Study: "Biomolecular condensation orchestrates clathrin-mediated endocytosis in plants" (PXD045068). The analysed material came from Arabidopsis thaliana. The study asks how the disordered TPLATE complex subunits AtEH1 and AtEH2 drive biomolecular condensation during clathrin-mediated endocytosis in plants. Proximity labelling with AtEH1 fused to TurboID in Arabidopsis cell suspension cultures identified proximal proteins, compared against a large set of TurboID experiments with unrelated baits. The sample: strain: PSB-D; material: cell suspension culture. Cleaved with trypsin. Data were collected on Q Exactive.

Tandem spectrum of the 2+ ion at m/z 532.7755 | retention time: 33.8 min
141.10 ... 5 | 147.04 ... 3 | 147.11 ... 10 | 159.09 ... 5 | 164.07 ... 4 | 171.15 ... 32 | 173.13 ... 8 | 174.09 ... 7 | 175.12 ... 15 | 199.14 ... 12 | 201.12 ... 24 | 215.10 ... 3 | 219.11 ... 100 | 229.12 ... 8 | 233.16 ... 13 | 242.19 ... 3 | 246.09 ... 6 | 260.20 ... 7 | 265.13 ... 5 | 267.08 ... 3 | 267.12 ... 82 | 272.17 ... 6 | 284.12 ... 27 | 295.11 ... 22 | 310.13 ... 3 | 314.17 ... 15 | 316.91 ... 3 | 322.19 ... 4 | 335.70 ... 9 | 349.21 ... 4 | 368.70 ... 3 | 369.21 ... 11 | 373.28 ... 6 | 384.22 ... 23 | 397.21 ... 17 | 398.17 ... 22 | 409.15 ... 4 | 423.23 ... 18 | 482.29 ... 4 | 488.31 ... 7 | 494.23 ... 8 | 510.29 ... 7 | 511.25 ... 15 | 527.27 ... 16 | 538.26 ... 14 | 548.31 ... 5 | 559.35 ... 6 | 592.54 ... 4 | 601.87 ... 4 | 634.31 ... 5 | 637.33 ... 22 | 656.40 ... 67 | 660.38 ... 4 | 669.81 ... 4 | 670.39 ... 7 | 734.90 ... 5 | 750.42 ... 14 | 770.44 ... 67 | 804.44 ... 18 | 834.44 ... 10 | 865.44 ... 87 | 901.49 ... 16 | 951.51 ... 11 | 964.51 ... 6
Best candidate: YMNPADILK (prob. 0.99)
Theoretical neutral mass: 1063.5372 Da
Neutral mass: 1063.536 Da
Peak labels: {"147.11": "y1", "242.19": "y2-H2O", "260.20": "y2", "267.12": "a2", "284.12": "int(PAD)", "295.11": "b2", "373.28": "y3", "397.21": "int(PADI)", "398.17": "int(NPAD)", "409.15": "b3", "488.31": "y4", "510.29": "int(PADIL)", "559.35": "y5", "656.40": "y6", "770.44": "y7", "901.49": "y8"}
Probably co-isolated: VVDIVDTFR/2 at m/z 532.29, with y1 175.12, b2 199.14, b3 314.17, y2 322.19, y3 423.23, y4 538.26, y5 637.33, y6 750.42, y7 865.44, y8 964.51